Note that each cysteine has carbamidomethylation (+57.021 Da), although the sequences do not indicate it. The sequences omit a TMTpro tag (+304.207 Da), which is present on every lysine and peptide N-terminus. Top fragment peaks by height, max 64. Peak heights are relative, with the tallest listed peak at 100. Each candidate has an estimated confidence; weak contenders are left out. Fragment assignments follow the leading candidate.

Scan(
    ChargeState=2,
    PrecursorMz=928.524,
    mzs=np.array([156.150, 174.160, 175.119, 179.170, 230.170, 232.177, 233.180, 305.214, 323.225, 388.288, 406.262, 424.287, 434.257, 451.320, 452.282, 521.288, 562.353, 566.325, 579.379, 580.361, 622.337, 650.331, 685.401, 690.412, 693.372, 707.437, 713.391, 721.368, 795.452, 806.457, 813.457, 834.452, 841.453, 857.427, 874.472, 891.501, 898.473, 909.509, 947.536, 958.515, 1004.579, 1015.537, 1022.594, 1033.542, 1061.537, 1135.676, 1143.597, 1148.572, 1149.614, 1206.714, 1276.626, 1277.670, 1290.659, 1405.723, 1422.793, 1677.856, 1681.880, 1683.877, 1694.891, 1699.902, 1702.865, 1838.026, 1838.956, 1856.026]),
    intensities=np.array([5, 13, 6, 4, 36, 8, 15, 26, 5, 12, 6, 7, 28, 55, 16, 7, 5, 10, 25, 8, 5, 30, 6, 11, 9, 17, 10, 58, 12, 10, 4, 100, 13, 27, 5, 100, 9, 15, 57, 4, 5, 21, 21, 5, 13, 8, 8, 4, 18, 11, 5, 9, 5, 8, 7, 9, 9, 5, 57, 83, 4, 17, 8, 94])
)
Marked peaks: y1 (451.32) | y2 (579.38) | y3 (707.44) | y4 (909.51) | y5 (1022.59) | y6 (1135.68) | y7 (1206.71) | y9 (1422.79) | b1 (434.26) | b2 (521.29) | b3 (650.33) | b4 (721.37) | b5 (834.45) | b6 (947.54) | b7 (1149.61) | b8 (1277.67) | b9 (1405.72) | y2-NH3 (562.35) | y3-NH3 (690.41) | y4-H2O (891.50) | a1 (406.26) | a3 (622.34) | a4 (693.37) | a5 (806.46) | cleaved tag (305.21)
Assignment: ESEALLW(+15.99)QQK
Certainty: 90%
Molecular formula: C71[13C]14H136N16[15N]4O25
Calculated monoisotopic mass: 1855.0337 Da
Explained intensity: 52%
Backbone bonds with an ion: 9 of 9
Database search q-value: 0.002

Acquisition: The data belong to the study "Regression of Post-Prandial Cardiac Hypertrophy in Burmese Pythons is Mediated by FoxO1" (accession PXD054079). Species: Python bivittatus. Recorded for this sample: material: heart ventricle tissue; mixed: pooled feeding timepoints (TMT multiplex). The protease used was trypsin. The instrument in this experiment was Q Exactive HF-X. Charge deconvolution was applied to those fragments whose charge was readable.